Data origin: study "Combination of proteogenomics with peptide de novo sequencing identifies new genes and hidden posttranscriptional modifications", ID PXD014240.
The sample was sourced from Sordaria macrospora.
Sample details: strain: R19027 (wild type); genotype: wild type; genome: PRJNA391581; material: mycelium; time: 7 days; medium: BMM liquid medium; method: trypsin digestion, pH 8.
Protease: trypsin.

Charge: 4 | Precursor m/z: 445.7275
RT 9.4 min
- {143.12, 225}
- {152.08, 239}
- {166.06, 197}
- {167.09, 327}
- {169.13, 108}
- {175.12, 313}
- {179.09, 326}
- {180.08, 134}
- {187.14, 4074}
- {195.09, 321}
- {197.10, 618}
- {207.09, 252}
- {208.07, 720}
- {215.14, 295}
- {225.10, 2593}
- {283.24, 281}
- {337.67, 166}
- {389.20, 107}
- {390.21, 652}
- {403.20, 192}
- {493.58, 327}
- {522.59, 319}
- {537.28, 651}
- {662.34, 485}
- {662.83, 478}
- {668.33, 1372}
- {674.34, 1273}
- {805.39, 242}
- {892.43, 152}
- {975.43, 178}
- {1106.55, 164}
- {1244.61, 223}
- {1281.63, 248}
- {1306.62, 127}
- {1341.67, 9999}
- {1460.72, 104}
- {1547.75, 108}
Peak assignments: {"175.12": "y1+", "187.14": "a2+", "197.10": "int(SH-CO)", "207.09": "int(SH-H2O)", "215.14": "b2+", "225.10": "int(SH)", "337.67": "y5++", "390.21": "y3+", "493.58": "y12+++", "522.59": "y13+++", "537.28": "y4+", "662.34": "y11-H2O++", "662.83": "y11-NH3++", "668.33": "int(PLREGD)", "674.34": "y5+", "975.43": "y8+", "1106.55": "b10+", "1244.61": "y10+", "1341.67": "y11+", "1547.75": "y13-H2O+"}
Sequences that fit:
* TISHPLREGDHFSQR: confident
Formula: C76H118N26O24
Theoretical neutral mass: 1778.8812 Da
Mass error: -0.2 ppm
Intensity explained: 86%
From protein: PH domain-containing protein (SMACR_06313, A0A8S9A2Y7)
Location: 75-89
Organism: Sordaria macrospora
Precursor neutral mass: 1778.881 Da
Order not fixed by the main ion series: T1-I2, L6-R7, E8-D10, S13-Q14